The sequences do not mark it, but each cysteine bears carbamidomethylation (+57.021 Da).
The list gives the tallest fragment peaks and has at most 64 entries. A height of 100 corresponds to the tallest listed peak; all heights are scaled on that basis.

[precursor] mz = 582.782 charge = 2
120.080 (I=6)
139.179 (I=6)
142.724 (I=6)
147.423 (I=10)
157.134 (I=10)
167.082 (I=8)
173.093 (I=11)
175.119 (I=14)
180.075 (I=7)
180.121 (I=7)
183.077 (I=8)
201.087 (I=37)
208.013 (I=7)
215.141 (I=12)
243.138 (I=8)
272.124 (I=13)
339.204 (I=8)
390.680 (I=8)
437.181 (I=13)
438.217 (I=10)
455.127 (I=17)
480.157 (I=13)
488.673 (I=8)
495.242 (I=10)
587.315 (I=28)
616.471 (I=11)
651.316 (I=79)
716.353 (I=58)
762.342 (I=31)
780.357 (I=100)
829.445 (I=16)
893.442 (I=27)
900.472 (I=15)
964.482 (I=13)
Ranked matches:
* EAALETIM(ox)DR, 0.99
PTMs: oxidation on M8
Chemical formula: C47H81N13O19S
Calculated mass: 1163.5492 Da
Intensity explained: 66%
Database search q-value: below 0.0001
Observed mass: 1163.549 Da
Order not fixed by the main ion series: E1-A2, T6-I7, M8-D9
Interpreted peaks: 780.357 y6, 651.316 y5, 201.087 b2, 762.342 y6-H2O, 587.315 y5-CH4SO, 893.442 y7, 829.445 y7-CH4SO, 175.119 y1, 437.181 y3, 272.124 b3, 964.482 y8, 215.141 internal-TI, 173.093 a2, 438.217 y7-H2O²⁺, 390.680 y6²⁺, 183.077 b2-H2O

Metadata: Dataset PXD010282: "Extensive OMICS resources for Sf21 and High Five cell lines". Species listed for the study: Spodoptera frugiperda and Trichoplusia ni. Conditions of this sample: strain: High Five; material: cells; extract: tryptic peptides, high pH reversed-phase prefractionated; method: MaxQuant Andromeda peak list, HCD FTMS. The proteins were cleaved with trypsin. Fragment peaks have been charge-reduced to 1+ wherever their charge could be determined.